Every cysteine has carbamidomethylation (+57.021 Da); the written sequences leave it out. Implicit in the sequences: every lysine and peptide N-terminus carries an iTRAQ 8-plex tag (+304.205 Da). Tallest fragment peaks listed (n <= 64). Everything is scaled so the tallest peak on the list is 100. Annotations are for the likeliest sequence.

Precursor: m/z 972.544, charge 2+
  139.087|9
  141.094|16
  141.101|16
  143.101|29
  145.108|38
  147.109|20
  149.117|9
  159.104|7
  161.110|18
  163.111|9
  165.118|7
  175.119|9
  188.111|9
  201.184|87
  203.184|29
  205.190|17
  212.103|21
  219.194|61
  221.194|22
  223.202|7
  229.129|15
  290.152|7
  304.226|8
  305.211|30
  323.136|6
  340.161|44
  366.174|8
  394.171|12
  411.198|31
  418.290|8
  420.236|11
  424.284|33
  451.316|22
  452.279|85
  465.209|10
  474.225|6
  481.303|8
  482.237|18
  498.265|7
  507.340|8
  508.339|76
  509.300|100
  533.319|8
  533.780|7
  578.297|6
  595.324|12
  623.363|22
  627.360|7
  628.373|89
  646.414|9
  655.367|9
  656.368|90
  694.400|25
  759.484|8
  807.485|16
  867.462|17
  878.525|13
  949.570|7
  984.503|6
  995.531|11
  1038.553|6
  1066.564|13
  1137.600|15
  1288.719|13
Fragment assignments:
451.316,y1
508.339,y2
623.363,y3
694.400,y4
807.485,y5
878.525,y6
949.570,y7
1288.719,y10
452.279,b1
509.300,b2
656.368,b3
867.462,b5
995.531,b6
1066.564,b7
1137.600,b8
424.284,a1
481.303,a2
628.373,a3
212.103,internal PN
340.161,internal PNQ
411.198,internal PNQA
482.237,internal PNQAA
305.211,intact tag
Putative peptide: FGFPNQAALADGK [0.99]
PTMs: only the fixed ones; Chemical formula: C75[13C]14H138N22[15N]2O24; Calculated monoisotopic mass: 1943.0726 Da; Explained intensity: 57%; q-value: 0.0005; Organism: Phaeodactylum tricornutum; Measured neutral mass: 1943.073 Da; Order not fixed by the main ion series: P4-N5

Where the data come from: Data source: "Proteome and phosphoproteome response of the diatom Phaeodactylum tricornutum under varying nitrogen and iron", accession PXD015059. Organism: Phaeodactylum tricornutum. The sample: material: cells. Protein cleavage by trypsin. Data were collected on LTQ Orbitrap Velos.